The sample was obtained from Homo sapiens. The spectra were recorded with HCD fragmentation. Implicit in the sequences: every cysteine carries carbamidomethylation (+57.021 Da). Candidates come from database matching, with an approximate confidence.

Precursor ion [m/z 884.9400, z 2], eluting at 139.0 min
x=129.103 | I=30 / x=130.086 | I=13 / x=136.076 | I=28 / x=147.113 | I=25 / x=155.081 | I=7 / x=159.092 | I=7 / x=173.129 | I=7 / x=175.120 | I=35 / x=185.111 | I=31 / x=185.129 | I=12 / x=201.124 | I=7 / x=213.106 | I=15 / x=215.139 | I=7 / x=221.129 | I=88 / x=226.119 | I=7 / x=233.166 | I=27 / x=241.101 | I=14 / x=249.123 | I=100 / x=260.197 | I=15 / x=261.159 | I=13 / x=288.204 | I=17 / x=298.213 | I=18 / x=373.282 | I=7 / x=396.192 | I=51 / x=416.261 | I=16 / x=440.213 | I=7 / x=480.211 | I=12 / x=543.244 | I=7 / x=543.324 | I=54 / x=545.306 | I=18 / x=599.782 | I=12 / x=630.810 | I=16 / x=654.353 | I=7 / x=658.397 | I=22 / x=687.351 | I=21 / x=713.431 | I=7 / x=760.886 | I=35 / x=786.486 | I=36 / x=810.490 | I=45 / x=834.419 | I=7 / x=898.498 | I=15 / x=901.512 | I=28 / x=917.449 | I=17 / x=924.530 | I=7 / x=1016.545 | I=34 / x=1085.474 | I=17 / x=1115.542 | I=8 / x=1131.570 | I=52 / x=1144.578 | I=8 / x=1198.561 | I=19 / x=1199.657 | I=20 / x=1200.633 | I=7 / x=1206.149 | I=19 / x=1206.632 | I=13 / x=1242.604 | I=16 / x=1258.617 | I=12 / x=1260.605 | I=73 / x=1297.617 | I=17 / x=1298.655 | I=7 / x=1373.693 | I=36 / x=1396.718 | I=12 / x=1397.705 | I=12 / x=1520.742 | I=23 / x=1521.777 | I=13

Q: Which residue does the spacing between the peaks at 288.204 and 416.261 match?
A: Difference 128.057, in line with glutamine (Q) (residue mass 128.059).

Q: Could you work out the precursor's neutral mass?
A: 1767.865 Da = 2 × (m/z − 1.00728).

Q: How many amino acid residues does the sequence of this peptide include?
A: It has 14 residues.

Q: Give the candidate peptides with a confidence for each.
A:
- TFFLEDDDKLEQIR, 0.99

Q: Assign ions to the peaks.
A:
m/z 175.120: y1
m/z 221.129: a2
m/z 233.166: int(FL-CO)
m/z 249.123: b2
m/z 261.159: int(FL)
m/z 288.204: y2
m/z 396.192: b3
m/z 416.261: y3
m/z 545.306: y4
m/z 630.810: y10++
m/z 658.397: y5
m/z 687.351: y11++
m/z 760.886: y12++
m/z 786.486: y6
m/z 834.419: y13++
m/z 901.512: y7
m/z 1016.545: y8
m/z 1131.570: y9
m/z 1242.604: y10-H2O
m/z 1260.605: y10
m/z 1373.693: y11

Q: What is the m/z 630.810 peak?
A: m/z 630.810 is y10++: the last 10 residues (EDDDKLEQIR), charge 2+.

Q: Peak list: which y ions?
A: y1, y2, y3, y4, y5, y6, y7, y8, y9, y10, y11, y12 and y13.

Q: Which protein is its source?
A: Tryptophan--tRNA ligase, cytoplasmic (WARS1, P23381), residues 404 to 417.

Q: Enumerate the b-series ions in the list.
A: b2 and b3.